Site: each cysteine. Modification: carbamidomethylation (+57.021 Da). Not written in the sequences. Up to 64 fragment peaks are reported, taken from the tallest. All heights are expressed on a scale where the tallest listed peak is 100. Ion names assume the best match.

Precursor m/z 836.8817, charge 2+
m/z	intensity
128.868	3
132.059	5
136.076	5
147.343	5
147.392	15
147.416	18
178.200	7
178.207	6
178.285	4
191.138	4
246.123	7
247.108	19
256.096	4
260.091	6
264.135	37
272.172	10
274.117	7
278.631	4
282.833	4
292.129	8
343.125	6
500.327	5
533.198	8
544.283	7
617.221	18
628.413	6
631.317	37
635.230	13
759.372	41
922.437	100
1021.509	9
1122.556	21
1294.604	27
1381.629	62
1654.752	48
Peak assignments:
y2: 272.172
y5: 544.283
y6: 631.317
y7: 759.372
y8: 922.437
y9: 1021.509
y10: 1122.556
y12: 1294.604
y13: 1381.629
b2: 292.129
b2-H2O: 274.117
b5-H2O: 533.198
b6-NH3: 635.230
a2: 264.135
Y immonium: 136.076
Leading candidate: QYSGDTVYQSGNTPR (firm, 99%)
Mods: none | Elemental formula: C70H105N21O27 | Theoretical neutral mass: 1671.7489 Da | Mass error: -0.0 ppm | Backbone bonds with an ion: 9 of 14 | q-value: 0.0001 | Protein match: Unconventional myosin-Va isoform X1 (LOC113499869, A0A7E5W6V9) | Observed mass: 1671.749 Da

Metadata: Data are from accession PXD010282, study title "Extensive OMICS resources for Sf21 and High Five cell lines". The study covers Spodoptera frugiperda and Trichoplusia ni. Recorded for this sample: strain: High Five; material: cells; extract: tryptic peptides, high pH reversed-phase prefractionated; method: MaxQuant Andromeda peak list, HCD FTMS. Cleaved with trypsin. Peaks come from MaxQuant's processed lists, in which most multiply charged fragments are given as 1+.